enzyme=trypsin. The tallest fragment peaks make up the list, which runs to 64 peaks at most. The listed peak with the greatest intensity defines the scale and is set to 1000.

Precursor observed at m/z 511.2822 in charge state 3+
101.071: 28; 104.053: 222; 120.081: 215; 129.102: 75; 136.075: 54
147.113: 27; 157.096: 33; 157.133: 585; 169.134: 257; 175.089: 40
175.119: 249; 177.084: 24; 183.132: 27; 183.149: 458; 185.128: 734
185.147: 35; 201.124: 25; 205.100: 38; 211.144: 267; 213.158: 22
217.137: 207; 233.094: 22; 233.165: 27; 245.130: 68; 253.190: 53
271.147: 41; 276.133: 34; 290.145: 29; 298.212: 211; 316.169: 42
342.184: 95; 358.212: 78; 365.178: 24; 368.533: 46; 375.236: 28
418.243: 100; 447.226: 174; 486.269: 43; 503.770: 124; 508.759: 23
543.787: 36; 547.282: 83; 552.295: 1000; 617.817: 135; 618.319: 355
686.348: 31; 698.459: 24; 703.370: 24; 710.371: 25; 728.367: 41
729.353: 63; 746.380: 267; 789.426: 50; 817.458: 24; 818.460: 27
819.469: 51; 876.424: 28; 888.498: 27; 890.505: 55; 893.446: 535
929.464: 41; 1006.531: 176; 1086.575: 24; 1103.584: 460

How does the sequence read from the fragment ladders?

With a charge of 3+, the precursor at m/z 511.2822 amounts to 1530.825 Da as a neutral molecule.

The y series goes from the C-terminus, and its starting value is water plus a proton (19.018):
y1 175.119: +156.101 = R
y2 290.145: +115.026 = D
y3 418.243: +128.098 = K
y4 547.282: +129.039 = E
y5 618.319: +71.037 = A
y6 746.380: +128.061 = Q
y7 893.446: +147.066 = F
y8 1006.531: +113.085 = L/I
y9 1103.584: +97.053 = P
What remains between the final y ion and the whole peptide (MH+)? 428.25 = an unresolved gap

b ions, from the N-terminus, starting at a proton (1.007):
b2 185.128: +184.121 = possibly A + L/I
b3 298.212: +113.084 = L/I

Joining the ladders at b 298.212 and y 1103.584: 131.04 = M

The steps fix <184.121>LMPLFQAEKDR, where a mass stands for residues that they leave open. Each L may be isoleucine.

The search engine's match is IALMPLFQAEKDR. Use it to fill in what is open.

- IA: calculated 184.121, observed 184.121
The whole peptide comes to 1530.823 Da, against 1530.825 measured.

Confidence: 0.99
Peak annotations: immonium Q at 101.07, immonium M at 104.05, immonium F at 120.08, a2 at 157.13, y1 at 175.12, internal PL-CO at 183.15, b2 at 185.13, internal PL at 211.14, internal LM-CO at 217.14, internal LM at 245.13, internal FQ at 276.13, y2 at 290.15, b3 at 298.21, internal ALM at 316.17, internal LMP at 342.18, internal PLF at 358.21, y6-NH3(2+) at 365.18, y3 at 418.24, y7(2+) at 447.23, internal PLFQ at 486.27, y8(2+) at 503.77, y9-NH3(2+) at 543.79, y4 at 547.28, y9(2+) at 552.30, y10(2+) at 617.82, y5 at 618.32, internal PLFQAE at 686.35, y6-H2O at 728.37, y6-NH3 at 729.35, y6 at 746.38, y7-NH3 at 876.42, y7 at 893.45, y8 at 1006.53, y9 at 1103.58